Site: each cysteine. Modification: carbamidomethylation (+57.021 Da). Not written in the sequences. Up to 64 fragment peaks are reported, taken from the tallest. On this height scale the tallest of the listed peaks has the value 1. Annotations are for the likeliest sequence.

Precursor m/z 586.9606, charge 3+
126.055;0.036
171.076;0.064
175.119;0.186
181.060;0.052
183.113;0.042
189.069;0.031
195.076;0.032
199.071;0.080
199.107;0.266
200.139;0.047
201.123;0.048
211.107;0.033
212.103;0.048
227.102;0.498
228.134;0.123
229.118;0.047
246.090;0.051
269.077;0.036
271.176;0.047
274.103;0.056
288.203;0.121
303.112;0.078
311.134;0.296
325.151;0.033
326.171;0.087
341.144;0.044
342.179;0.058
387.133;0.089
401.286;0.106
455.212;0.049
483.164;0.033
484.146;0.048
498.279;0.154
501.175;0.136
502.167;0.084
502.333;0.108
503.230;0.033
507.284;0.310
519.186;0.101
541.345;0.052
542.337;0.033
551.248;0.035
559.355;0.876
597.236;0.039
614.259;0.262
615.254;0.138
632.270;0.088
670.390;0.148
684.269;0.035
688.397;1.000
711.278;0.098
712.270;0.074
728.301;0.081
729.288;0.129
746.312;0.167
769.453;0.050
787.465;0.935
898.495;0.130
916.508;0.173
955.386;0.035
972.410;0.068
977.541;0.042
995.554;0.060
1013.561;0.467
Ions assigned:
* 175.119 = y1
* 288.203 = y2
* 401.286 = y3
* 502.333 = y4
* 559.355 = y5
* 688.397 = y6
* 787.465 = y7
* 916.508 = y8
* 1013.561 = y9
* 507.284 = y9++
* 274.103 = b3
* 519.186 = b5
* 632.270 = b6
* 746.312 = b7
* 972.410 = b9
* 271.176 = y2-NH3
* 541.345 = y5-H2O
* 670.390 = y6-H2O
* 769.453 = y7-H2O
* 898.495 = y8-H2O
* 995.554 = y9-H2O
* 498.279 = y9-H2O++
* 199.071 = b2-H2O
* 387.133 = b4-H2O
* 501.175 = b5-H2O
* 614.259 = b6-H2O
* 728.301 = b7-H2O
* 729.288 = b7-NH3
* 955.386 = b9-NH3
* 189.069 = internal-GM
* 199.107 = internal-PE-CO
* 200.139 = internal-NL-CO
* 201.123 = internal-EV-CO
* 211.107 = internal-EV-H2O
* 212.103 = internal-NP
* 227.102 = internal-PE
* 228.134 = internal-NL
* 229.118 = internal-EV
* 246.090 = internal-MN
* 303.112 = internal-GMN
* 326.171 = internal-PEV
* 341.144 = internal-NPE
* 342.179 = internal-NLN
* 455.212 = internal-PEVE
Likeliest peptide: ESGMNLNPEVEGTLIR (99%)
Molecular formula: C73H123N21O27S
Theoretical neutral mass: 1757.8618 Da
Explained intensity: 86%
Protein's organism: Homo sapiens
Order not fixed by the main ion series: E1-G3, M4-N5

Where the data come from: In terms of species, the sample is from Homo sapiens. Enzyme: trypsin. Fragmentation technique: HCD.